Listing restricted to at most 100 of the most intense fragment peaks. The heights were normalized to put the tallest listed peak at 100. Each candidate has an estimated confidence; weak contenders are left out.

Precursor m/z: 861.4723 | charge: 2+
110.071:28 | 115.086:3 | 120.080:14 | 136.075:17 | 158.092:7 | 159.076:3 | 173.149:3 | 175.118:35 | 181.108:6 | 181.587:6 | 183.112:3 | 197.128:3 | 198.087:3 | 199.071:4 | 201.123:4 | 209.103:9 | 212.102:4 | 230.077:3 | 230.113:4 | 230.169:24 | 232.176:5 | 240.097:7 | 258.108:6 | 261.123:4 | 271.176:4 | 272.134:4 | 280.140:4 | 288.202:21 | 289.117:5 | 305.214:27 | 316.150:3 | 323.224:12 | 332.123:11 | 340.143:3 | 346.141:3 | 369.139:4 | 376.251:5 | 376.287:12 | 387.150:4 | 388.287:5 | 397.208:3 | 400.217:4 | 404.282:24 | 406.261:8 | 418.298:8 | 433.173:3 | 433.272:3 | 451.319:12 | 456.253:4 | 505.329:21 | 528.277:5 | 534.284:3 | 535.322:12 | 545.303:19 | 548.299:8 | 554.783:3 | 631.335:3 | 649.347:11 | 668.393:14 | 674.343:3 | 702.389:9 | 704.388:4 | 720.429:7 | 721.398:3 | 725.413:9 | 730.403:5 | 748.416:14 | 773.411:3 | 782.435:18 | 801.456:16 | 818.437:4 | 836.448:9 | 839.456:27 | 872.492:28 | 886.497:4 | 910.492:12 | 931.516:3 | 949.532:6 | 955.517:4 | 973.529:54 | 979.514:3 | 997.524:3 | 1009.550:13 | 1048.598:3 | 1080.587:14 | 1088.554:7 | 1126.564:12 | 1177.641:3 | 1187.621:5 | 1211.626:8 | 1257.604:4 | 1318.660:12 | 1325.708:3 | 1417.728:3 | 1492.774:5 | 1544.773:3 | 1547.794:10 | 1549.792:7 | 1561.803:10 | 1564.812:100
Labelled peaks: 175.118 = y1 +R, 288.202 = y2 +I, 545.303 = y4 +QE, 674.343 = y5 +E, 773.411 = y6 +V, 886.497 = y7 +L, 973.529 = y8 +S, 1088.554 = y9 +D, 1187.621 = y10 +V, 1318.660 = y11 +M, 404.282 = b1 +[+304.2071]-V, 535.322 = b2 +M, 836.448 = b5 +VDS, 949.532 = b6 +L, 1048.598 = b7 +V, 1177.641 = b8 +E, 158.092 = y1-NH3, 271.176 = y2-NH3, 400.217 = y3-NH3, 528.277 = y4-NH3, 955.517 = y8-H2O, 818.437 = b5-H2O, 931.516 = b6-H2O, 1417.728 = b10-NH3, 376.287 = a1, 316.150 = internal DSL, 346.141 = internal MVD, 369.139 = internal EQE-H2O, 387.150 = internal EQE, 433.173 = internal MVDS, 305.214 = tag ion
Best candidate: [+304.2071]-VMVDSLVEQEIR
Reliability: 99%
Alternatives: -
Modified residues: a TMTpro tag on the N-terminus; Formula: C68[13C]7H129N17[15N]2O24S; Precursor error: -3.1 ppm; Intensity explained: 32%; Bond coverage: 10 of 11; Taxon: Mus musculus; Residues whose order the peaks leave open: Q9-E10

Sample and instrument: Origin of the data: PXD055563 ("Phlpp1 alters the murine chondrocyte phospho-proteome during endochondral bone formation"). In terms of species, the sample is from Mus musculus. Protease: trypsin. Data acquired on Orbitrap Fusion Lumos.